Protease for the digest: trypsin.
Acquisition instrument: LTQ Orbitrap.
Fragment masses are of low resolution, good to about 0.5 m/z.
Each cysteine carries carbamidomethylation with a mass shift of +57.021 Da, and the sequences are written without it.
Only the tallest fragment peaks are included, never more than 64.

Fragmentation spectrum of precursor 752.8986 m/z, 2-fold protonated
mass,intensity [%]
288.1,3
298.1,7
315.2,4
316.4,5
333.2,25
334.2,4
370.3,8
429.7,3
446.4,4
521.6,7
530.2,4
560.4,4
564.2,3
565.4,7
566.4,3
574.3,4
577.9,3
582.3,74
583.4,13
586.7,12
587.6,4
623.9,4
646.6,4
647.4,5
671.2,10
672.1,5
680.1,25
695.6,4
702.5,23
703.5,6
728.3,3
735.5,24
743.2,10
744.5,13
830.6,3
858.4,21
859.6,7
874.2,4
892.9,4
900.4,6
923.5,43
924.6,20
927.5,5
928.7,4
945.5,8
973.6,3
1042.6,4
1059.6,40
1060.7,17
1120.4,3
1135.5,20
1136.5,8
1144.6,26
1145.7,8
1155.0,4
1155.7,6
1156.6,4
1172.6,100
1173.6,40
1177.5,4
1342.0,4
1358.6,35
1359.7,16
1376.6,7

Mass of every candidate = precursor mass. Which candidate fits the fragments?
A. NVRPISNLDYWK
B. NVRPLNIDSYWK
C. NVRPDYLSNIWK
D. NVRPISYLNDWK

Answer: C
Totals of matched b and y ions: 10 for A, 10 for B, 19 for C and 11 for D.

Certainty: very strong
Marked peaks: y2-18 at 315.2 | y2 at 333.2 | b3 at 370.3 | y3 at 446.4 | y4 at 560.4 | b5-18 at 564.2 | b5-17 at 565.4 | b5-17 13C at 566.4 | b5 at 582.3 | b5 13C at 583.4 | y5 at 647.4 | b11^2 at 680.1 | b6-17 at 728.3 | b7 at 858.4 | y7 at 923.5 | y7 13C at 924.6 | b8-18 at 927.5 | b8-18 13C at 928.7 | b8 at 945.5 | b9-17 at 1042.6 | b9 at 1059.6 | b9 13C at 1060.7 | y9 at 1135.5 | y9 13C at 1136.5 | a10 at 1144.6 | b10-17 at 1155.7 | b10-17 13C at 1156.6 | b10 at 1172.6 | b10 13C at 1173.6 | b11 at 1358.6 | b11 13C at 1359.7